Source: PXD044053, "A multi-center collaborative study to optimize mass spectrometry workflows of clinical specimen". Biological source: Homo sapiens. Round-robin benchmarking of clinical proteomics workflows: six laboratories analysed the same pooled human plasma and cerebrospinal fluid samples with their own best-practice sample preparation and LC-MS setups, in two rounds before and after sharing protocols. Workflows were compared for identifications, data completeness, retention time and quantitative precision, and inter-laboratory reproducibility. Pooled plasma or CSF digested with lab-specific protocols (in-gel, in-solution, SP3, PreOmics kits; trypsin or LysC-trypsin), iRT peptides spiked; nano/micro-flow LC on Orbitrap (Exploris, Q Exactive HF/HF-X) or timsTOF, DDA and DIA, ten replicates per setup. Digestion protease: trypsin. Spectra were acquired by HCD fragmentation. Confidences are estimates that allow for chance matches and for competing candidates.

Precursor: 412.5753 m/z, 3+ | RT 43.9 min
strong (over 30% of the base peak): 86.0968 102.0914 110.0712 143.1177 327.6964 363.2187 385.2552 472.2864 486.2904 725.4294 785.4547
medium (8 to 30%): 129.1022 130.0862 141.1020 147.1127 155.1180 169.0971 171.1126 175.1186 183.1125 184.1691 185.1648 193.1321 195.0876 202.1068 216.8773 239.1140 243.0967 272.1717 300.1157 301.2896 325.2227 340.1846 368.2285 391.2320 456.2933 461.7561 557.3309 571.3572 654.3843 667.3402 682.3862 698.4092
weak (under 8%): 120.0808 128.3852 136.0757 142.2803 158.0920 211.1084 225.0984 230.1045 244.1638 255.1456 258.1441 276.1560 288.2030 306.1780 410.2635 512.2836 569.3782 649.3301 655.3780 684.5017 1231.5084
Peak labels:
175.12 y1
288.20 y2
385.26 y3
193.13 y3++
456.29 y4
569.38 y5
785.45 y7
461.76 y8++
512.28 y9++
667.34 b6
158.09 y1-NH3
368.23 y3-NH3
649.33 b6-H2O
185.16 a2
86.10 Imm-L/I
110.07 Imm-H
ID: VLTHSELAPLR - confident
Modified residues: none | Molecular formula: C55H94N16O16 | Monoisotopic mass: 1234.7034 Da | Explained intensity: 31% | Cleavages seen: 8 of 10 | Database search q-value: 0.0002 | Neutral mass: 1234.704 Da